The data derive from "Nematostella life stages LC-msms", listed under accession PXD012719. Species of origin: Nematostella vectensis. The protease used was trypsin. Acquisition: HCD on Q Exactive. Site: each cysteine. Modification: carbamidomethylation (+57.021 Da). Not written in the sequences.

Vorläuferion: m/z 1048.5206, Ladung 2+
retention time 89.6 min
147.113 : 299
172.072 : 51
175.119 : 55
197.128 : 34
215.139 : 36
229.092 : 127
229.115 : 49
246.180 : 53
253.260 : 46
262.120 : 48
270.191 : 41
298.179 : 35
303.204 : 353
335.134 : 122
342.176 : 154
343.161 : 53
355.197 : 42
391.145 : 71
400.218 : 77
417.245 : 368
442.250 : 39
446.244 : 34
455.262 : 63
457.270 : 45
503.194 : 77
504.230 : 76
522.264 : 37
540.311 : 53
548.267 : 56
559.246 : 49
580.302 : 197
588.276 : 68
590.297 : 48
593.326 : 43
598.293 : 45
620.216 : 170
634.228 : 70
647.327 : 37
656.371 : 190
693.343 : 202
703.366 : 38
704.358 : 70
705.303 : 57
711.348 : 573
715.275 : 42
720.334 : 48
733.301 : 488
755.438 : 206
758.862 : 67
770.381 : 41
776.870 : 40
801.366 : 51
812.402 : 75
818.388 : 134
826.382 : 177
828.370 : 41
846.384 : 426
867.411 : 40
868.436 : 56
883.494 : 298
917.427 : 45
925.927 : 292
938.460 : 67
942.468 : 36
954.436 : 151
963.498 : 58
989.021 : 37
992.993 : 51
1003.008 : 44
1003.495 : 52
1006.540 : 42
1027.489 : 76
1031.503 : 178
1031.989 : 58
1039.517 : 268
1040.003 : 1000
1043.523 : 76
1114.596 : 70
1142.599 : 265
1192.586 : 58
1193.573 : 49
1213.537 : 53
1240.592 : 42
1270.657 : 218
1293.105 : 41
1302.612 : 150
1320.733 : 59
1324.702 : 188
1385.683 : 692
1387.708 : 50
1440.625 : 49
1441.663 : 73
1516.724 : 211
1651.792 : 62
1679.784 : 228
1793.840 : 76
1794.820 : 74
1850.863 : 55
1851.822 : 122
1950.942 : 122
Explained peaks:
- y1 +K, 147.113
- y2 +V, 246.180
- y3 +G, 303.204
- y4 +N, 417.245
- y5 +Y, 580.302
- y6 +M, 711.348
- y7 +D, 826.382
- y8 +Q, 954.436
- y10 +CV, 1213.537
- b2 +RL, 270.191
- b6, 656.371
- b7 +V, 755.438
- b8 +Q, 883.494
- b9 +C, 1043.523
- b9^2, 522.264
- b10 +V, 1142.599
- b11 +Q, 1270.657
- b12 +D, 1385.683
- b12^2, 693.343
- b13 +M, 1516.724
- b13^2, 758.862
- b14 +Y, 1679.784
- b15 +N, 1793.840
- b16 +G, 1850.863
- b16^2, 925.927
- y4-17, 400.218
- b16-17^2, 917.427
- a10, 1114.596
- a14, 1651.792
- p-18^2, 1039.517
- p-17^2, 1040.003
- int(NG), 172.072
- int(YNG), 335.134
- int(VQD), 343.161
- int(CVQD), 503.194
Top candidate: RLGLSEVQCVQDMYNGVK
Confidence in the match: 99%
Modifications: only the fixed ones | Calculated monoisotopic mass: 2095.0190 Da | Precursor error: +3.6 ppm | Bond coverage: 13 of 17 | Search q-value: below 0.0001 | Measured neutral mass: 2095.027 Da | Residues whose order the peaks leave open: R1-L2, G3-E6